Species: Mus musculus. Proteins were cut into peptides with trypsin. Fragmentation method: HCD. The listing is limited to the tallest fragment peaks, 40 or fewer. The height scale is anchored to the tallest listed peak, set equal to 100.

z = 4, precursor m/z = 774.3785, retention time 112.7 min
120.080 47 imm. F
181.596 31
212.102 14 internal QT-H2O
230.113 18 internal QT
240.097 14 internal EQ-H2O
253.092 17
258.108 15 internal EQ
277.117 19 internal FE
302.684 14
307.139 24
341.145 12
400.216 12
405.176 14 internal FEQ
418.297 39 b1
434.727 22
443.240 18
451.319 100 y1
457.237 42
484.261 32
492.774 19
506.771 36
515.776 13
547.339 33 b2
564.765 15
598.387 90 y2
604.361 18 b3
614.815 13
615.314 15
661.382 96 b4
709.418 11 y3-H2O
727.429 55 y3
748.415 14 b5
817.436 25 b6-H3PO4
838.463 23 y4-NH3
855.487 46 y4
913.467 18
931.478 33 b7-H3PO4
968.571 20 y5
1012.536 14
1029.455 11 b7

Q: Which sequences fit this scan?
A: [TMTpro]-IEGGSS[Phospho]NVFSMFEQTQIQEFK[TMTpro]
ID confidence: high

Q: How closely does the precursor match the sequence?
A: The theoretical value, m/z 774.3827, yields a relative error of -5.4 ppm.

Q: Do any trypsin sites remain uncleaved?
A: Missed sites: 0.